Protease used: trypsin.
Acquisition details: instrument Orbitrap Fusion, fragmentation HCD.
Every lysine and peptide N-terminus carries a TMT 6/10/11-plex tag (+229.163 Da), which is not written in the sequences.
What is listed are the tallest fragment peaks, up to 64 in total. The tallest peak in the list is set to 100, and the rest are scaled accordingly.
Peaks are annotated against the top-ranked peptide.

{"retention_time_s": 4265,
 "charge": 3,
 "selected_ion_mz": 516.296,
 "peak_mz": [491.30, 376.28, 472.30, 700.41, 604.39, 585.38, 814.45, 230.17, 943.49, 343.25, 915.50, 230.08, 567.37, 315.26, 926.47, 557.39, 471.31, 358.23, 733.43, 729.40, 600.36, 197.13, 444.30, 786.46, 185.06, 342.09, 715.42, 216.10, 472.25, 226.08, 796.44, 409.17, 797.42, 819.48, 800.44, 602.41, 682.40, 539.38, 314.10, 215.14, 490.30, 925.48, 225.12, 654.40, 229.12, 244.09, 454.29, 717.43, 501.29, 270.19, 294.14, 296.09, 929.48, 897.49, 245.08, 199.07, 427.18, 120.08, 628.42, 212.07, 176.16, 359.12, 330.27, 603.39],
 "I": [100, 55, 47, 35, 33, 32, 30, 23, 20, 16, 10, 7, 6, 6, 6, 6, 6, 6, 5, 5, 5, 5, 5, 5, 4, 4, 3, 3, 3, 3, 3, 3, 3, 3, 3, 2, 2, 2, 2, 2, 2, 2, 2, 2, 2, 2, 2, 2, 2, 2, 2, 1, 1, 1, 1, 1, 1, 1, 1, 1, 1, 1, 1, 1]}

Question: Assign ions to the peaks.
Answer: 376.28 (y(1)) | 491.30 (y(2)) | 604.39 (y(3)) | 733.43 (y(4)) | 343.25 (b(1)) | 472.30 (b(2)) | 585.38 (b(3)) | 700.41 (b(4)) | 814.45 (b(5)) | 943.49 (b(6)) | 715.42 (y(4)-H2O) | 454.29 (b(2)-H2O) | 567.37 (b(3)-H2O) | 682.40 (b(4)-H2O) | 796.44 (b(5)-H2O) | 797.42 (b(5)-NH3) | 925.48 (b(6)-H2O) | 926.47 (b(6)-NH3) | 315.26 (a(1)) | 444.30 (a(2)) | 557.39 (a(3)) | 786.46 (a(5)) | 915.50 (a(6)) | 216.10 (int. NE-CO) | 226.08 (int. NE-H2O) | 229.12 (int. LD) | 230.08 (int. DN) | 244.09 (int. NE) | 359.12 (int. DNE) | 230.17 (intact tag)

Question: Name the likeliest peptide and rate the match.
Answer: IELDNELDK
Confidence: 0.99